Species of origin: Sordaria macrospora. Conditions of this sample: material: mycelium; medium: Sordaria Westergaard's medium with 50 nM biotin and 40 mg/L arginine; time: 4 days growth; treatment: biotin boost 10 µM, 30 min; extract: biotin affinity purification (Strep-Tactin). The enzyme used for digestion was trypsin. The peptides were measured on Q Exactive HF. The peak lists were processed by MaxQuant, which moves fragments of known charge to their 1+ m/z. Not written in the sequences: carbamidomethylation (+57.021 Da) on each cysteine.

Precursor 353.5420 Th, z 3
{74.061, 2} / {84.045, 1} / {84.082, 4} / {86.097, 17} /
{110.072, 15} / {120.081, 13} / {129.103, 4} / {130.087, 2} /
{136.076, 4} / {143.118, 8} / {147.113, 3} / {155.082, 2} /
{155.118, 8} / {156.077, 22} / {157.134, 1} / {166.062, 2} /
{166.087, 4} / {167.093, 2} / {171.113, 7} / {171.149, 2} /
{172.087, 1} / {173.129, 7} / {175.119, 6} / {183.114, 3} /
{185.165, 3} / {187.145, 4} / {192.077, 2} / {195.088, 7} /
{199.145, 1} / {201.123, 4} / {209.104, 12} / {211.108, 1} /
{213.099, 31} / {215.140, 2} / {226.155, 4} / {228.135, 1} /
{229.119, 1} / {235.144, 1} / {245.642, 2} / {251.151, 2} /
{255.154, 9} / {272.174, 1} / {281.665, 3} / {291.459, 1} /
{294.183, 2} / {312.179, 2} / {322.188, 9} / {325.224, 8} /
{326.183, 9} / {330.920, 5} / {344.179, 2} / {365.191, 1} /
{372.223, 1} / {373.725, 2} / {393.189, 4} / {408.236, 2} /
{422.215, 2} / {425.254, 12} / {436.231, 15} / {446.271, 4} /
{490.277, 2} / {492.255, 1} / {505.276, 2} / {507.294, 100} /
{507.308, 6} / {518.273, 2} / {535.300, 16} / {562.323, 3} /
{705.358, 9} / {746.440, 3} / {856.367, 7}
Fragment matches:
| m/z | ion |
|---|---|
| 213.099 | y_2+ |
| 156.077 | y_1+ |
| 86.097 | Imm-L/I |
| 535.300 | b_5+ |
| 436.231 | b_4+ |
| 110.072 | Imm-H |
| 425.254 | y_4+ |
| 209.104 | b_2+ |
| 326.183 | y_3+ |
| 322.188 | b_3+ |
| 195.088 | y_2-H2O+ |
| 507.308 | a_5+ |
| 408.236 | a_4+ |
| 518.273 | b_5-NH3+ |
First choice: AHINVVVIGH
Probability: 99%
Could also be: none in contention
Modifications: none; Formula: C48H79N15O12; Calculated mass: 1057.6033 Da; Error: +0.9 ppm; Explained intensity: 37%; Bonds covered: 8 of 9; From protein: Elongation factor 1-alpha (TEF, Q09069); Protein positions: 7-16; Species: Sordaria macrospora; Precursor neutral mass: 1057.604 Da; Termini: one end was not made by the enzyme